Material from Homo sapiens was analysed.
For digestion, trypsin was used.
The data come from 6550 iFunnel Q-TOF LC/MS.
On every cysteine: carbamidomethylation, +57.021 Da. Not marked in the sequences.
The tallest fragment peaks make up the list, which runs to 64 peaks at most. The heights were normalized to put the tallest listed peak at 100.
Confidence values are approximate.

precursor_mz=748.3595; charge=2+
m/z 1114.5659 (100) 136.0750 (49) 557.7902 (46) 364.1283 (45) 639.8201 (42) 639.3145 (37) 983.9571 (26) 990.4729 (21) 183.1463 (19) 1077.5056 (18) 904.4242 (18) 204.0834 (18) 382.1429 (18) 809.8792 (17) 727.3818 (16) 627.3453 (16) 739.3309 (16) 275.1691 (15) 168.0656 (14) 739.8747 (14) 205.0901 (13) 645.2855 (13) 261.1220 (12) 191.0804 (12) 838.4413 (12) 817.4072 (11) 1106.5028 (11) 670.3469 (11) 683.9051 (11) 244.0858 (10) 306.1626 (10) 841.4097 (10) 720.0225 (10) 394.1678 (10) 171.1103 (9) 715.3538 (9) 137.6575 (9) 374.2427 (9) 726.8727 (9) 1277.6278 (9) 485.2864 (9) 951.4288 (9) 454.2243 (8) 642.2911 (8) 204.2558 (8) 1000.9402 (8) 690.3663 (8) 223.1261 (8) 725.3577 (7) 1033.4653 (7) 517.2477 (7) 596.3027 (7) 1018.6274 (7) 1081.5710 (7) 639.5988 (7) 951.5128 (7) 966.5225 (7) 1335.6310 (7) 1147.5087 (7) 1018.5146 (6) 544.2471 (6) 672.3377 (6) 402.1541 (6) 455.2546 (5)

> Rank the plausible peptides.
MSYPLSEGQLDQK (99%)

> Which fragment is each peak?
275.17 is y(2)+ | 817.41 is y(7)+ | 904.42 is y(8)+ | 1114.57 is y(10)+ | 557.79 is y(10)++ | 1277.63 is y(11)+ | 639.31 is y(11)++ | 382.14 is b(3)+ | 1106.50 is b(10)+ | 670.35 is y(6)-H2O+ | 364.13 is b(3)-H2O+ | 191.08 is a(2)+ | 136.08 is imm Y | 639.82 is y(11)++ iso1

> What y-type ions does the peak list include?
y2, y7, y8, y10 and y11.